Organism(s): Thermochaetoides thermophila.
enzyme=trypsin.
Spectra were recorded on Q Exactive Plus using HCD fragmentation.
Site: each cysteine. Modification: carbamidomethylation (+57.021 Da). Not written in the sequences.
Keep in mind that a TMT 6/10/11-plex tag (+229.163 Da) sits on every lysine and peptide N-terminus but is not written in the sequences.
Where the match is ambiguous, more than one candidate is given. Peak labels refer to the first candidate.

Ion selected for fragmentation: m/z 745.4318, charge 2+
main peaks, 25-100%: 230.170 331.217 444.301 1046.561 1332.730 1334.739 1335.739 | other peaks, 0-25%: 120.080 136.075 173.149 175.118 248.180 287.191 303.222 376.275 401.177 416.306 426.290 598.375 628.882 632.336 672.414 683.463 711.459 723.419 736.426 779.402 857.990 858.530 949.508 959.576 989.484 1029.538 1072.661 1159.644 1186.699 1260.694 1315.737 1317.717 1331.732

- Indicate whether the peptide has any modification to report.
  No reportable modification.

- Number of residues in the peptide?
  It contains 11 residues.

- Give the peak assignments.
  175.12 (y1) | 632.34 (y5) | 779.40 (y6) | 949.51 (y8) | 1046.56 (y9) | 1159.64 (y10) | 331.22 (b1) | 444.30 (b2) | 598.38 (b4) | 711.46 (b5) | 858.53 (b6) | 959.58 (b7) | 1072.66 (b8) | 1186.70 (b9) | 1315.74 (b10) | 401.18 (y3-NH3) | 1029.54 (y9-NH3) | 426.29 (b2-H2O) | 303.22 (a1) | 416.31 (a2) | 683.46 (a5) | 736.43 (parent-H2O++) | 120.08 (imm F) | 230.17 (tag ion)

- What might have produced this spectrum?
  TLPGLFTLNER
Posterior probability: 99%

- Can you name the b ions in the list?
  b1, b2, b4, b5, b6, b7, b8, b9 and b10.

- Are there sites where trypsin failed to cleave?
  The peptide contains none.

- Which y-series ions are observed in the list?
  y1, y5, y6, y8, y9 and y10.